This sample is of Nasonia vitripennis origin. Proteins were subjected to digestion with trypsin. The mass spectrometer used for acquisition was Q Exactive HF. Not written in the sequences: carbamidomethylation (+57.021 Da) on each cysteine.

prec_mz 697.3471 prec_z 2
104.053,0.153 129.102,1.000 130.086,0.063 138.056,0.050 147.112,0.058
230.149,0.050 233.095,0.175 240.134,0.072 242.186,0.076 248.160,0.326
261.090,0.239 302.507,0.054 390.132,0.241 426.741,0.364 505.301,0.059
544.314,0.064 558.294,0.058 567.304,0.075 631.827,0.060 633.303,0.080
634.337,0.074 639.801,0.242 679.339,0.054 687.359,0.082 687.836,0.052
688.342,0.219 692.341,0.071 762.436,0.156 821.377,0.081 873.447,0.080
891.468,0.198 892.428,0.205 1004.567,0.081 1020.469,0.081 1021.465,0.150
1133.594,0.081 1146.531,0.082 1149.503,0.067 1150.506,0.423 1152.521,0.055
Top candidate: MEELEKEKETK
Est. probability: 0.99
Chemical formula: C58H100N14O23S
Error: -0.7 ppm
Explained intensity: 59%
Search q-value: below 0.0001
Observed mass: 1392.680 Da
Stretches of unproven order: K8-E9
Peak labels:
104.053  imm. M
129.102  y1-H2O
130.086  y1-NH3
147.112  y1
230.149  y2-H2O
233.095  a2
248.160  y2
261.090  b2
390.132  b3
505.301  y4
558.294  y9-H2O²⁺
567.304  y9²⁺
631.827  y10²⁺
634.337  y5
688.342  prec-H2O²⁺
762.436  y6
891.468  y7
1004.567  y8
1133.594  y9
1146.531  b9